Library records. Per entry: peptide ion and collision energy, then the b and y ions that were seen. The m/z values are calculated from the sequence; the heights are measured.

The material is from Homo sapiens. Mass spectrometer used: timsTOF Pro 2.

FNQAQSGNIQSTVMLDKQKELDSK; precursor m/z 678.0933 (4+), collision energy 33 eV
234.1448:60 "y2";390.1772:37 "b3";461.2143:98 "b4";462.2558:73 "y4";589.2729:40 "b5";591.2985:100 "y5";602.3326:46 "y10^2";667.8528:42 "y11^2";676.3049:54 "b6";717.3871:40 "y12^2"
719.3934:29 "y6";733.3264:43 "b7";767.9109:96 "y13^2";811.4269:90 "y14^2";847.3693:81 "b8";847.4520:40 "y7";875.4562:50 "y15^2";931.9982:56 "y16^2";960.4534:35 "b9";975.5469:6 "y8"
989.0197:42 "y17^2";995.9862:53 "b18^2";1017.5305:93 "y18^2";1061.0464:92 "y19^2";1088.5120:5 "b10";1090.5739:26 "y9";1125.0757:31 "y20^2";1160.5942:43 "y21^2";1181.0970:50 "b21^2";1203.6580:32 "y10"

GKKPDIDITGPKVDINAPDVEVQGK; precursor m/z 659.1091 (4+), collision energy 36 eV
332.1928:39 "y3";377.7083:44 "b7^2";431.2613:40 "y4";434.2504:52 "b8^2";436.2296:54 "y8^2";484.7742:44 "b9^2";513.2849:34 "b10^2";526.2984:100 "b5";560.3038:41 "y5";561.8113:94 "b11^2"
625.8588:61 "b12^2";639.3824:43 "b6";659.3723:73 "y6";675.3930:54 "b13^2";732.9065:67 "b14^2";754.4094:57 "b7";756.4069:25 "y14^2";774.3992:95 "y7";789.4485:49 "b15^2";846.4700:62 "b16^2"
867.4935:32 "b8";871.4520:52 "y8";881.9885:47 "b17^2";940.5098:33 "y18^2";942.4891:33 "y9";968.5411:44 "b9";988.0284:35 "b19^2";1025.5626:47 "b10";1037.5626:13 "b20^2";1054.5653:29 "y20^2"
1056.5320:55 "y10";1151.6180:30 "b22^2";1250.7103:13 "b12";1464.8057:49 "b14"

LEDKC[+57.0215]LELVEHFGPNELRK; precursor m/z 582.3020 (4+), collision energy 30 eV
323.6469:69 "b5^2";416.2980:73 "y3";480.7667:100 "y8^2";545.3406:24 "y4";549.2961:73 "y9^2";613.8174:51 "y10^2";646.2865:54 "b5";659.3835:73 "y5";663.3517:77 "y11^2";683.8372:8 "b11^2"
719.8937:51 "y12^2";759.3705:53 "b6";784.4150:64 "y13^2";785.8821:62 "b13^2";813.4577:70 "y7";888.4131:76 "b7";920.9724:95 "y15^2";960.5261:66 "y8";1226.6277:28 "y10"

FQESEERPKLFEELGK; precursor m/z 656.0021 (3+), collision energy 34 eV
276.1343:20 "b2";405.1768:24 "b3";418.2316:35 "y7^2";575.3035:16 "y5";608.8561:31 "y10^2";673.3774:23 "y11^2";722.3719:30 "y6";737.8986:28 "y12^2";750.2941:19 "b6";781.4147:96 "y13^2"
835.4560:29 "y7";845.9360:100 "y14^2";906.3952:20 "b7";909.9653:20 "y15^2";910.4467:27 "b15^2"

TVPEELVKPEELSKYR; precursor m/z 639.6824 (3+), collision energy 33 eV
511.2693:30 "y8^2";553.3093:26 "y4";575.3168:36 "y9^2";624.8510:28 "y10^2";666.3933:37 "y5";745.9143:100 "y12^2";795.4359:27 "y6";810.4356:43 "y13^2";858.9620:37 "y14^2";1021.5313:9 "y8"
1149.6262:21 "y9"

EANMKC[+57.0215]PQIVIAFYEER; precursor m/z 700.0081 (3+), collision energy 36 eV
298.6374:41 "y4^2";304.1616:16 "y2";315.1299:23 "b3";372.1716:38 "y5^2";433.2041:13 "y3";480.2073:74 "b8^2";536.7493:32 "b9^2";574.2654:23 "b5";586.2836:73 "b10^2";596.2675:38 "y4"
734.2960:24 "b6";743.3359:100 "y5";814.3730:58 "y6";826.9269:24 "y13^2";831.3488:22 "b7";927.4570:42 "y7";949.4686:9 "y15^2";959.4073:17 "b8";1026.5255:24 "y8";1072.4915:17 "b9"
1139.6095:18 "y9";1171.5598:18 "b10";1267.6681:8 "y10";1364.7208:17 "y11"

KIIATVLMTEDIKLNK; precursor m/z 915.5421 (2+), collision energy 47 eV
426.3075:76 "b4";502.3347:36 "y4";527.3552:100 "b5";615.4188:63 "y5";626.4236:53 "b6";739.5076:30 "b7";859.4883:27 "y7";870.5481:34 "b8";960.5360:26 "y8";1091.5765:26 "y9"
1100.6384:6 "b10";1204.6606:45 "y10";1303.7290:29 "y11";1328.7494:27 "b12";1404.7767:52 "y12"

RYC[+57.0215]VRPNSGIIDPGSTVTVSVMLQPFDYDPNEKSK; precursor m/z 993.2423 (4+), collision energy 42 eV
368.1896:53 "b5^2";602.3062:98 "b10^2";670.3119:34 "y11^2";702.3781:31 "y6";716.3617:100 "b12^2";734.3412:45 "y12^2";793.3988:44 "b14^2";817.4050:39 "y7";856.4034:67 "y14^2";887.4387:28 "b16^2"
905.9376:68 "y15^2";936.9729:51 "b17^2";980.4683:37 "y8";998.9879:8 "y17^2";1037.0309:35 "b19^2";1090.5211:58 "b9";1095.4952:28 "y9";1130.0812:63 "b21^2";1252.1434:61 "b23^2";1270.1229:90 "y23^2"
1316.1727:46 "b24^2";1316.6892:33 "b11";1339.6165:9 "y11";1467.6750:24 "y12"

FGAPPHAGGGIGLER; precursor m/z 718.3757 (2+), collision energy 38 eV
276.1343:100 "b3";373.1870:57 "b4";470.2398:52 "b5";474.2671:40 "y4";607.2987:30 "b6";644.3726:41 "y6";678.3358:47 "b7";701.3940:44 "y7";735.3573:33 "b8";758.4155:45 "y8"
829.4526:44 "y9";962.4843:50 "b11";966.5115:46 "y10";1063.5643:43 "y11";1132.5898:65 "b13";1160.6171:29 "y12";1261.6324:18 "b14"

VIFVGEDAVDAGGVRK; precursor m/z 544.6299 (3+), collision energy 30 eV
360.2282:39 "b3";459.2966:21 "b4";494.2645:76 "y10^2";516.3181:27 "b5";516.3253:69 "y5";587.2966:65 "y12^2";587.3624:25 "y6";636.8307:99 "y13^2";702.3893:64 "y7";710.3650:63 "y14^2"
766.9070:100 "y15^2";801.4577:25 "y8";831.4247:26 "b8";872.4948:19 "y9";987.5218:28 "y10";1116.5571:30 "b11";1173.5786:33 "b12";1173.5858:66 "y12";1272.6543:28 "y13"

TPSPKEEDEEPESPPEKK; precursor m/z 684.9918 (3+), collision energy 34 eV
275.2078:21 "y2";286.1397:37 "b3";299.6816:31 "y5^2";343.1976:36 "y6^2";456.2453:30 "y8^2";501.3031:43 "y4";507.2247:37 "b9^2";511.2875:21 "b5";520.7666:58 "y9^2";571.7460:83 "b10^2"
585.2878:49 "y10^2";598.3559:36 "y5";620.2724:52 "b11^2";640.3301:22 "b6";685.3879:100 "y6";728.3098:38 "b13^2";769.3727:29 "b7";776.8361:51 "b14^2";814.4305:37 "y7";884.3996:59 "b8"
884.4178:51 "y15^2";889.8838:31 "b16^2";911.4833:60 "y8";927.9338:26 "y16^2";953.9313:47 "b17^2";1013.4422:32 "b9";1040.5259:30 "y9";1142.4847:43 "b10";1284.5955:26 "y11";1368.5802:12 "b12"
1670.7755:25 "y14"

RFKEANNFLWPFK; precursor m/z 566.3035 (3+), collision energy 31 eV
281.1608:54 "b4^2";294.1812:42 "y2";304.1768:50 "b2";373.7008:27 "b6^2";391.2340:90 "y3";430.7223:46 "b7^2";432.2718:45 "b3";504.2565:32 "b8^2";560.7985:32 "b9^2";561.3143:48 "b4"
577.3133:100 "y4";632.3515:32 "b5";653.8382:26 "b10^2";690.3973:53 "y5";697.3668:44 "y11^2";702.3646:20 "b11^2";746.3944:38 "b6";837.4658:24 "y6";860.4373:65 "b7";951.5087:40 "y7"
1007.5057:19 "b8";1120.5898:33 "b9";1136.5887:27 "y9";1306.6691:23 "b10"

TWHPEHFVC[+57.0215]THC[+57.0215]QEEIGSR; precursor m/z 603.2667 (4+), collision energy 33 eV
319.1725:71 "y3";326.1479:33 "b5^2";425.1932:60 "b3";432.2565:39 "y4";517.7458:86 "b8^2";558.2485:81 "y9^2";561.2991:86 "y5";608.7724:65 "y10^2";688.7877:93 "y11^2";690.3417:70 "y6"
738.3219:100 "y12^2";788.3475:97 "b6";811.8561:50 "y13^2";818.4003:90 "y7";880.3856:47 "y14^2";935.4159:83 "b7";944.9069:39 "y15^2";978.4309:38 "y8";989.9016:39 "b15^2";993.4333:62 "y16^2"
1115.4899:42 "y9";1216.5375:44 "y10";1475.6366:36 "y12"